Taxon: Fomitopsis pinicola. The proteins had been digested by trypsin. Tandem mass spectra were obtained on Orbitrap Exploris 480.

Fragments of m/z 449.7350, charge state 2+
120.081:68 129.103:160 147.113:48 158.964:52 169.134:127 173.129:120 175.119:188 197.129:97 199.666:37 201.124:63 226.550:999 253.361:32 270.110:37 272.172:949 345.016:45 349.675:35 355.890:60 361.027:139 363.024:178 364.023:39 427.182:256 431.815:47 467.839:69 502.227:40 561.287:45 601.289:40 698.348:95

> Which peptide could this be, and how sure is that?
ISPVDDPR
Est. probability: 0.99

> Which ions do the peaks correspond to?
- y1, 175.119
- y2, 272.172
- y4, 502.227
- y5, 601.289
- y6, 698.348
- y6++, 349.675
- b2, 201.124
- a2, 173.129
- internal PVDD, 427.182

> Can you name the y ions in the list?
y1, y2, y4, y5 and y6.

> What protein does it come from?
Pkinase-domain-containing protein (DAEQUDRAFT_729977, A0A165N9U8, Daedalea quercina), residues 12 to 19 (shared; other genes: 1).